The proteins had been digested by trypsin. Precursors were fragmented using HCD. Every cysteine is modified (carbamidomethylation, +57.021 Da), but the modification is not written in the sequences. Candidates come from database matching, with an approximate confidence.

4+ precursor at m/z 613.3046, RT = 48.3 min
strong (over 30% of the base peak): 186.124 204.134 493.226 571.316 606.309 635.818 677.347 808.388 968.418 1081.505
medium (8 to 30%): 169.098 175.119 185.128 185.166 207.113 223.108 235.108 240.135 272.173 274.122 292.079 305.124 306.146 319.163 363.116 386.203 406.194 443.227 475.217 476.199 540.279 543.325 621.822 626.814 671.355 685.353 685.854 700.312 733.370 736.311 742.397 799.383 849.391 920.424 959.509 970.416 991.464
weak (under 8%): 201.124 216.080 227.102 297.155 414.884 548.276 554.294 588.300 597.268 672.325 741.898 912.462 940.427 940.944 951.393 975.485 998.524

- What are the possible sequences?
  KGAEGKPPGHSSHVLCMAISSDGK
Estimated confidence: 0.99

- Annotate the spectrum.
  b2-NH3 = 169.10 | AI internal = 185.13 | b2 = 186.12 | IS internal = 201.12 | y2 = 204.13 | b3-NH3 = 240.14 | LC internal = 274.12 | CM internal = 292.08 | y3 = 319.16 | CMA internal = 363.12 | b4 = 386.20 | y4 = 406.19 | b5 = 443.23 | y5-H2O = 475.22 | y5-NH3 = 476.20 | y5 = 493.23 | a6 = 543.33 | b16 3+ = 548.28 | b6-NH3 = 554.29 | b6 = 571.32 | y6-H2O = 588.30 | y6 = 606.31 | b13-H2O 2+ = 626.81 | b13 2+ = 635.82 | y7 = 677.35 | b14 2+ = 685.35 | b14 2+ isotope = 685.85 | b15 2+ = 741.90 | y8 = 808.39 | y9-NH3 = 951.39 | b10 = 959.51 | y9 = 968.42 | y10 = 1081.51

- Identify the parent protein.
  U3 small nucleolar RNA-interacting protein 2 (RRP9, O43818), residues 189 to 212.